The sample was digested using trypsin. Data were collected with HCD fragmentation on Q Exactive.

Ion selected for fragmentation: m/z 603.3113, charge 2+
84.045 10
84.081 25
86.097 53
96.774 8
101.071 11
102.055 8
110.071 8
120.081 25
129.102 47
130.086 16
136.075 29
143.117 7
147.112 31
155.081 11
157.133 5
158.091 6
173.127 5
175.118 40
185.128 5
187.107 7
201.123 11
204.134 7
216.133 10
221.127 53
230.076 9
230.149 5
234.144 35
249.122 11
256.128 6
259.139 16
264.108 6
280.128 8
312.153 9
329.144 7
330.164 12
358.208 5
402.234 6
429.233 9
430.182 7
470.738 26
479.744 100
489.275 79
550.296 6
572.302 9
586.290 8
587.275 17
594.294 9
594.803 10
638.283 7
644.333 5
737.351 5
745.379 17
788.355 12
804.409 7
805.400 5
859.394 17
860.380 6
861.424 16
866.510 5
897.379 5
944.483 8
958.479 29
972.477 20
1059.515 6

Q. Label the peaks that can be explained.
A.
| m/z | ion |
|---|---|
| 147.112 | y1 |
| 234.144 | y2 |
| 330.164 | b5^2+ |
| 788.355 | b6 |
| 859.394 | b7 |
| 972.477 | b8 |
| 1059.515 | b9 |
| 129.102 | y1-H2O |
| 130.086 | y1-NH3 |
| 216.133 | y2-H2O |
| 944.483 | a8 |
| 594.803 | p-NH3^2+ |
| 84.045 | E-H2O immonium |
| 84.081 | K-NH3 immonium |
| 86.097 | L/I immonium |
| 102.055 | E immonium |

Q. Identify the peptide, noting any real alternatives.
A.
  RLEEMEALSK: 0.99
Probable second peptide in the scan: TFPGTVDSPGTK (2+), giving b2 249.122, y4 402.234, y8 804.409, y9 861.424, y10 958.479